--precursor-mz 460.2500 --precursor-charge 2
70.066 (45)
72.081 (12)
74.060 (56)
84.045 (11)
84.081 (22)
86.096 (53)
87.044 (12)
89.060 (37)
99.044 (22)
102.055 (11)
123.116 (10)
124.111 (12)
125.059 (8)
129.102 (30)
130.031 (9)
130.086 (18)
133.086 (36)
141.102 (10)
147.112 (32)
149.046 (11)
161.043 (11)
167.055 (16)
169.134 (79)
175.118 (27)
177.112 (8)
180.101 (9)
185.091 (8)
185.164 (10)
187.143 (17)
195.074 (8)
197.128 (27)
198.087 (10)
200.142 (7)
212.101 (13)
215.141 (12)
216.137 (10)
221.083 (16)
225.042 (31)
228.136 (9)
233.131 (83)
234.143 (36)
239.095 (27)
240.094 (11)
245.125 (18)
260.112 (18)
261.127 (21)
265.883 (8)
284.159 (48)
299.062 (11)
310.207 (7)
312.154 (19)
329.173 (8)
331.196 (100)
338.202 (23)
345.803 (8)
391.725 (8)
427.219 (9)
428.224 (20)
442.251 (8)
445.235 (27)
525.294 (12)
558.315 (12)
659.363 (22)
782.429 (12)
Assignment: M(ox)LTINPSK, 99%
Modified residues: oxidation on M1 | Elemental formula: C39H70N10O13S | Share of listed intensity explained: 44% | Bonds covered: 6 of 7 | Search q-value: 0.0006 | Species: Mus musculus | Residues whose order the peaks leave open: M1-L2
Matched peaks: {"331.196": "y3", "233.131": "a2", "74.060": "imm. T", "86.096": "imm. L/I", "70.066": "imm. P", "234.143": "y2", "147.112": "y1", "129.102": "y1-H2O", "445.235": "y4", "197.128": "b2-CH4SO", "659.363": "y6", "84.081": "imm. K-NH3", "261.127": "b2", "130.086": "y1-NH3", "558.315": "y5", "216.137": "y2-H2O", "427.219": "y4-H2O"}

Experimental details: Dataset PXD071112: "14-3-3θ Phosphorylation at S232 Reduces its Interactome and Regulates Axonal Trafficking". Source species: Mus musculus. Recorded for this sample: material: cerebral cortex; genotype: 14-3-3θ S232A knock-in; sex: male; time: 3 months of age; extract: anti-14-3-3θ immunoprecipitation. Digested with trypsin. Note that the data were acquired on LTQ Orbitrap Velos with HCD fragmentation.